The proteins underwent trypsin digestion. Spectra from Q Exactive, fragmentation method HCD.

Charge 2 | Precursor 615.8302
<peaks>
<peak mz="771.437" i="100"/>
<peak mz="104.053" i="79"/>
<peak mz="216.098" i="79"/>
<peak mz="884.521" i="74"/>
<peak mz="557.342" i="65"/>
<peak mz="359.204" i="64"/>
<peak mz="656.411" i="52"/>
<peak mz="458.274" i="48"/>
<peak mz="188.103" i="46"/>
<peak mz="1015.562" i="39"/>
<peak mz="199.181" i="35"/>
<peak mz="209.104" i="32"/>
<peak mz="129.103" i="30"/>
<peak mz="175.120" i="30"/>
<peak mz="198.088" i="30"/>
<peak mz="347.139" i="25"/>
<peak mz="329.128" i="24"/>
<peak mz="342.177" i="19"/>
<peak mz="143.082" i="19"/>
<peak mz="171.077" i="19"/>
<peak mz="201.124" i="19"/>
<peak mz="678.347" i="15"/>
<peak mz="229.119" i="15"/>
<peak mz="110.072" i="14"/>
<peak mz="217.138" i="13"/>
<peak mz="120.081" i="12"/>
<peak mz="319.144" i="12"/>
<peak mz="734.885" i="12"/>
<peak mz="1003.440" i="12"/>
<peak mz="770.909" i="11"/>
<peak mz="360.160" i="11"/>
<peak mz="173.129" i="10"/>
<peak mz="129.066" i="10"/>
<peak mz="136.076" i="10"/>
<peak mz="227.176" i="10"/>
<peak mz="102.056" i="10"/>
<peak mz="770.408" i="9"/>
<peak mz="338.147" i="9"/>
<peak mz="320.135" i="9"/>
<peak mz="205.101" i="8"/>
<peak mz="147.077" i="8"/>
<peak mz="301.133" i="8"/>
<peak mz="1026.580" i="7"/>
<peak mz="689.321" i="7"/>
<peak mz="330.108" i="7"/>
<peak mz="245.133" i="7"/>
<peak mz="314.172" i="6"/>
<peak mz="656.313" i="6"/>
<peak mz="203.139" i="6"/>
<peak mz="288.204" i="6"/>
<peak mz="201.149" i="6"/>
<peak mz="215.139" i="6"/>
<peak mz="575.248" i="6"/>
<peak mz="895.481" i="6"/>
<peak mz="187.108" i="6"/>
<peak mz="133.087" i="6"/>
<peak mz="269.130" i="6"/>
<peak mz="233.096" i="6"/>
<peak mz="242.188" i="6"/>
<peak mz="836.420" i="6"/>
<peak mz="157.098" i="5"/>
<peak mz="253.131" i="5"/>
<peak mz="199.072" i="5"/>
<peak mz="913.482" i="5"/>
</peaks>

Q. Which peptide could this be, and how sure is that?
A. {"NTMLDVVVPSR": "99%"}

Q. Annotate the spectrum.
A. 104.05 = Imm-M, 175.12 = y1, 188.10 = a2, 198.09 = b2-H2O, 199.07 = b2-NH3, 201.12 = int LD-CO, 205.10 = int TM-CO, 216.10 = b2, 217.14 = int ML-CO, 229.12 = int LD, 233.10 = int TM, 245.13 = int ML, 314.17 = int DVV, 319.14 = a3, 329.13 = b3-H2O, 342.18 = y3-NH3, 347.14 = b3, 359.20 = y3, 360.16 = int MLD, 458.27 = y4, 557.34 = y5, 575.25 = b5, 656.31 = b6-H2O, 656.41 = y6, 771.44 = y7, 884.52 = y8, 1015.56 = y9

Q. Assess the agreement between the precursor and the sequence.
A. m/z calculated: 615.8292. Resulting error: +1.7 ppm.

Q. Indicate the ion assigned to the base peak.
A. For m/z 771.437, the assignment is y7: the last 7 residues (DVVVPSR), charge 1+.

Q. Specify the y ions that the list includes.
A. y1, y3, y4, y5, y6, y7, y8 and y9.

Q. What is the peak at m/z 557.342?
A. m/z 557.342 is identified as y5, representing the last 5 residues (VVPSR), charge 1+.